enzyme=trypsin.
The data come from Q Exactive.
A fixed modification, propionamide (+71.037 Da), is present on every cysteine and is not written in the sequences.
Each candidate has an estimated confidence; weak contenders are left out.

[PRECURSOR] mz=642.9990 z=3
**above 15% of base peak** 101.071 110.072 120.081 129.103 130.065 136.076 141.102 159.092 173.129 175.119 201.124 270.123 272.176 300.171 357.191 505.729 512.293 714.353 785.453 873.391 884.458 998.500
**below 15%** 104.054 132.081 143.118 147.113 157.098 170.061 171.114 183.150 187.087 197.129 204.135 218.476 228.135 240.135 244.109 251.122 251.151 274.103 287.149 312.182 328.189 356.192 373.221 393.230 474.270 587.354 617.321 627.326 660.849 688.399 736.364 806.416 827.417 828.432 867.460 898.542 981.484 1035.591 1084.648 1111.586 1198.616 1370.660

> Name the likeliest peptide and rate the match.
IWGVTGDSLNGLSDSLHR
Reliability: highly likely, 90%

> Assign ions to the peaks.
{"imm. H": 110.072, "imm. W": 159.092, "y1": 175.119, "a2": 272.176, "internal TGD": 274.103, "b2": 300.171, "y2": 312.182, "b3": 357.191, "y4": 512.293, "y5": 627.326, "y6": 714.353, "y14^2+": 736.364, "y8": 884.458, "y9-NH3": 981.484, "y9": 998.500, "y10": 1111.586, "y11": 1198.616, "y13": 1370.660}
Another precursor seems to contribute: QWFNSVEHLPTLTPTR (3+), giving y3 373.221, y4 474.270, y5 587.354, y6 688.399, y7 785.453, y8 898.542, y9 1035.591